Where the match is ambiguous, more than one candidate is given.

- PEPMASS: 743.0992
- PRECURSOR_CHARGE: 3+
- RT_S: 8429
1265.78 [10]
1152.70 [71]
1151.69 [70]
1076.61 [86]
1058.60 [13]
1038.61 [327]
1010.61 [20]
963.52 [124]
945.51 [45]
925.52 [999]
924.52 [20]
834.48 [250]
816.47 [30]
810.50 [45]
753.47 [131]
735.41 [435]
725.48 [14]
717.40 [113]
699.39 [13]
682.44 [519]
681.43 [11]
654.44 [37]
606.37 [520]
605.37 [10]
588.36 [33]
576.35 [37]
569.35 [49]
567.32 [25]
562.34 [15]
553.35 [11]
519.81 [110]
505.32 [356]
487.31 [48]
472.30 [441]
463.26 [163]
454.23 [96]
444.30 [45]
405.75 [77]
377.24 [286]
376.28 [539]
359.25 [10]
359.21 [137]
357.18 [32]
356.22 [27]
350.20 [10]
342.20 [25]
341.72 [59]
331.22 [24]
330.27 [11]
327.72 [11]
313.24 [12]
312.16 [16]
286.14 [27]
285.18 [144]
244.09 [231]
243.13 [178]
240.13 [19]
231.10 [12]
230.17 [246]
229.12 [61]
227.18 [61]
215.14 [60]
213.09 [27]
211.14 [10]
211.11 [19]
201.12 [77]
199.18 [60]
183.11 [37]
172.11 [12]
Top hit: [TMT6plex]-ELPLAGDLILEVETEK[TMT6plex], probability 0.99
PTMs: a TMT 6/10/11-plex tag on the N-terminus and a TMT 6/10/11-plex tag on K16
Formula: C95[13C]8H173N19[15N]2O32
Protein: RE37995p (mIF2, Q8MS23)
Order not shown by the fragments: none
Peak labels:
internal LI-CO 199.18
internal DL-CO 201.12
internal LP 211.14
internal ET-H2O 213.09
internal LE-CO 215.14
internal LI 227.18
internal DL 229.12
intact tag 230.17
internal ET 231.10
internal LE 243.13
internal AGD 244.09
internal GDL 286.14
a1 331.22
internal DLI 342.20
internal ILE 356.22
internal LAGD 357.18
b1 359.21
y1-NH3 359.25
y1 376.28
a2 444.30
internal PLAGD 454.23
b2 472.30
y2-H2O 487.31
y2 505.32
internal PLAGDL 567.32
b3 569.35
y3-H2O 588.36
y3 606.37
a4 654.44
b4 682.44
y4-H2O 717.40
a5 725.48
y4 735.41
b5 753.47
b6 810.50
y5-H2O 816.47
y5 834.48
b7 925.52
y6-H2O 945.51
y6 963.52
a8 1010.61
b8 1038.61
y7-H2O 1058.60
y7 1076.61
b9 1151.69
b9 iso1 1152.70

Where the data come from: Sample organism: Drosophila melanogaster. Sample conditions: run type: fraction series; strain: w1118; material: thorax (skeletal muscle), male; mixed conditions: age 1 week and 8 weeks; fraction: 13. Proteolytic enzyme: trypsin. Measured on Orbitrap Fusion (HCD).